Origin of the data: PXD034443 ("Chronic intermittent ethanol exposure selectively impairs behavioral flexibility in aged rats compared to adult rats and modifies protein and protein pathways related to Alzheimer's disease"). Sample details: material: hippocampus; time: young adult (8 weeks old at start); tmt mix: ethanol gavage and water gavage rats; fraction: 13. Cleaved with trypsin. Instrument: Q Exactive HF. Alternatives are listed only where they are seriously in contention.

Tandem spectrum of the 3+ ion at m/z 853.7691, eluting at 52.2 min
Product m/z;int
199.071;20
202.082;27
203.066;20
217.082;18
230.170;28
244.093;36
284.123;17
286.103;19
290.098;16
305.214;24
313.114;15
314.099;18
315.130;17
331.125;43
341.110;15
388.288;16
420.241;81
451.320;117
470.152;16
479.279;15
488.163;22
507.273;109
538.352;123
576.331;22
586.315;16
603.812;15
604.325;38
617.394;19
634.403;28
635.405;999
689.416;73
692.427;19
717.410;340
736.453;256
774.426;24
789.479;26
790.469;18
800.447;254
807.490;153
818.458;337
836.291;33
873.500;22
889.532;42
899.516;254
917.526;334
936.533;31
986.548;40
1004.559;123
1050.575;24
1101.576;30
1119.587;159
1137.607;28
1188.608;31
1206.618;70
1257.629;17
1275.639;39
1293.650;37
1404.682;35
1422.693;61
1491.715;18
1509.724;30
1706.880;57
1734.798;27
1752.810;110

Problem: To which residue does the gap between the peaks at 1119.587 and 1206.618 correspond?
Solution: The gap is 87.031, which matches serine (S), residue mass 87.032.

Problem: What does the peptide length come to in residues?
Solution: Its length is 19 residues.

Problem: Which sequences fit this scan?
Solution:
1) [TMTpro]-DSPITVSDSSESNEATPSK[TMTpro]	very high

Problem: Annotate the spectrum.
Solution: 199.07 (internal-SE-H2O); 202.08 (internal-SN); 203.07 (internal-SD); 217.08 (internal-SE); 244.09 (internal-NE); 290.10 (internal-SDS); 305.21 (whole tag); 313.11 (internal-ESN-H2O); 315.13 (internal-NEA); 331.13 (internal-ESN); 420.24 (b1); 451.32 (y1); 479.28 (a2); 507.27 (b2); 538.35 (y2); 576.33 (a3); 586.32 (b3-H2O); 604.33 (b3); 617.39 (y3-H2O); 635.41 (y3); 689.42 (a4); 717.41 (b4); 736.45 (y4); 789.48 (y5-H2O); 790.47 (y5-NH3); 800.45 (b5-H2O); 807.49 (y5); 818.46 (b5); 889.53 (a6); 899.52 (b6-H2O); 917.53 (b6); 936.53 (y6); 986.55 (b7-H2O); 1004.56 (b7); 1050.58 (y7); 1101.58 (b8-H2O); 1119.59 (b8); 1137.61 (y8); 1188.61 (b9-H2O); 1206.62 (b9); 1275.64 (b10-H2O); 1293.65 (b10); 1404.68 (b11-H2O); 1422.69 (b11); 1491.72 (b12-H2O); 1509.72 (b12); 1734.80 (b14-H2O); 1752.81 (b14)

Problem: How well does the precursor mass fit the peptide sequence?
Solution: That is an error of +0.4 ppm, since the calculated m/z is 853.7688.